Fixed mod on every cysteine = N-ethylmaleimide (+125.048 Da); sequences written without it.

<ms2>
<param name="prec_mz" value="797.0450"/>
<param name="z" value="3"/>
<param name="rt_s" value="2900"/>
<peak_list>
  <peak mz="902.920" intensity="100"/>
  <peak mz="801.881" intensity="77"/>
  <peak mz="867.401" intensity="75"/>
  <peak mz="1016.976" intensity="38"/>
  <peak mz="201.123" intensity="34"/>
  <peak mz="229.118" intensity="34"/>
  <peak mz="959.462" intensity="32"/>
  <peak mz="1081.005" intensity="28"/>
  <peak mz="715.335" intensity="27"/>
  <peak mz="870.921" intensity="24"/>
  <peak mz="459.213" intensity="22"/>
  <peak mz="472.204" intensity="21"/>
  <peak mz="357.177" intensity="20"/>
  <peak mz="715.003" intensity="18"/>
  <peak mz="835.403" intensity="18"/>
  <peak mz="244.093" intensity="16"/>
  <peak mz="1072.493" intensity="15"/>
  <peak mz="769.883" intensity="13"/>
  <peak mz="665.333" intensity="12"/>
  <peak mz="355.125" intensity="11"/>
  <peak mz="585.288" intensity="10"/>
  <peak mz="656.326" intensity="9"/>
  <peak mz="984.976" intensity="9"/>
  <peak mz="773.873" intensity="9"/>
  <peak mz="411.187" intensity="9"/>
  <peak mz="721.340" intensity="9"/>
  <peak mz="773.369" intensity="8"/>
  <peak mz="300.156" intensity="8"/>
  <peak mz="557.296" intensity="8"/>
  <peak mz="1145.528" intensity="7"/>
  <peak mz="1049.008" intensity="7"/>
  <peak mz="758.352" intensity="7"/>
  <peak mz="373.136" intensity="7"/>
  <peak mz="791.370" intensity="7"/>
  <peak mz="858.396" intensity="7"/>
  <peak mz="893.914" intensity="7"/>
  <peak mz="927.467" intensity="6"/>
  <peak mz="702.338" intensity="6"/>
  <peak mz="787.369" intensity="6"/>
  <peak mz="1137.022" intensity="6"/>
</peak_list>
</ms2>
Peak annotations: a2 (201.123) | b2 (229.118) | int QD (244.093) | int DLA (300.156) | int EQD-H2O (355.125) | b3 (357.177) | int EQD (373.136) | y3 (459.213) | b4 (472.204) | a5 (557.296) | b5 (585.288) | b6 (656.326) | y11(2+) (665.333) | y5 (702.338) | y14-CH4SO(2+) (769.883) | y13(2+) (773.369) | y13(2+) M+1 (773.873) | b7 (787.369) | precursor-NH3(3+) (791.370) | y14(2+) (801.881) | y15-CH4SO(2+) (835.403) | y15-H2O(2+) (858.396) | y15(2+) (867.401) | y16-CH4SO(2+) (870.921) | y16-H2O(2+) (893.914) | y16(2+) (902.920) | y17-CH4SO(2+) (927.467) | y17(2+) (959.462) | y18-CH4SO(2+) (984.976) | y18(2+) (1016.976) | y19-CH4SO(2+) (1049.008) | y19-NH3(2+) (1072.493) | y19(2+) (1081.005) | y20-NH3(2+) (1137.022) | y20(2+) (1145.528)
Top hit: VEQDLAMGTDAEGEKIKDHM[+15.9949]R (firm, 99%)
PTMs: oxidation on M20; Chemical formula: C97H161N29O37S2; Theoretical neutral mass: 2388.1050 Da; Protein match: Protein ROP (Rop, Q07327); Protein positions: 377-397; Protein's organism: Drosophila melanogaster

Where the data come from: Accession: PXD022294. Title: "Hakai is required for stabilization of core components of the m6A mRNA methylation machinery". Sample source (organism): Drosophila melanogaster. Conditions of this sample: strain: S2R+; material: cells; silac mix: Hakai knockdown (heavy) vs lacZ control knockdown (light), forward. The peptides result from digestion with trypsin. MS2 spectra: HCD, acquired on Q Exactive Plus.